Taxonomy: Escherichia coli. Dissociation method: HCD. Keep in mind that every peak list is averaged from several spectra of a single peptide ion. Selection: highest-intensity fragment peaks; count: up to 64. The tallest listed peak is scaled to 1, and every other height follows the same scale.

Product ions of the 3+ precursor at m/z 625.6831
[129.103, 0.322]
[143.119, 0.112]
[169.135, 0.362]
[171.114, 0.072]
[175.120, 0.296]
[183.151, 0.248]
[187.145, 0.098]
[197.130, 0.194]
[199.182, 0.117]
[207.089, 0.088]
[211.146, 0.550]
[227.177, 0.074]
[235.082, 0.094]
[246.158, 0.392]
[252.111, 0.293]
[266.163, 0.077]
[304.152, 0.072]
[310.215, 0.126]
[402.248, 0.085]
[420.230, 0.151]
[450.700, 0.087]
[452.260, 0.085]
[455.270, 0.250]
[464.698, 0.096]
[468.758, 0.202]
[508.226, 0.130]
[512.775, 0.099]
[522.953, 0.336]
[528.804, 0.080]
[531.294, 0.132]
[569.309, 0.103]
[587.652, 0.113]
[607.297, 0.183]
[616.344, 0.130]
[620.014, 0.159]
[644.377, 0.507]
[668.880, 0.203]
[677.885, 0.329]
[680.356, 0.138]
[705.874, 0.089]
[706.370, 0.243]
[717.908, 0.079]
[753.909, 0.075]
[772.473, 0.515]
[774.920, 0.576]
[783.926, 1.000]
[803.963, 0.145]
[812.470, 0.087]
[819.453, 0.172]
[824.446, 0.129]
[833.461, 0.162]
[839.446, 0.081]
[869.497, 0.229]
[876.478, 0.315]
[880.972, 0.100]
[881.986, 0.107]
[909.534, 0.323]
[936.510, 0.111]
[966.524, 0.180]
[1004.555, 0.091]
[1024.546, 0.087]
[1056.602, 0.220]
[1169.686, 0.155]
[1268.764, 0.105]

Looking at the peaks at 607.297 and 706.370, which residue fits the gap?
A gap of 99.073 fits valine (V), residue mass 99.068.

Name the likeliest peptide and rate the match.
- HNQQVVLFHKLENLR, probability 99%

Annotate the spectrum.
175.120: y1 | 235.082: b2-NH3 | 252.111: b2 | 304.152: b5 2+ | 402.248: y3 | 455.270: y7 2+ | 508.226: b4 | 528.804: y8 2+ | 531.294: y4 | 607.297: b5 | 616.344: b10 2+ | 620.014: parent-NH3 3+ | 644.377: y5 | 706.370: b6 | 772.473: y6 | 803.963: y13-NH3 2+ | 812.470: y13 2+ | 819.453: b7 | 869.497: y14 2+ | 909.534: y7 | 966.524: b8 | 1056.602: y8 | 1169.686: y9 | 1268.764: y10

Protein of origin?
Dual-action ribosomal maturation protein DarP (darP, P0A8X0), residues 108 to 122.

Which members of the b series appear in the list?
b2, b4, b5, b6, b7, b8 and b10.

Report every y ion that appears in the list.
y1, y3, y4, y5, y6, y7, y8, y9, y10, y13 and y14.

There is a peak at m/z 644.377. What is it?
m/z 644.377: y5, the last 5 residues (LENLR), charge 1+.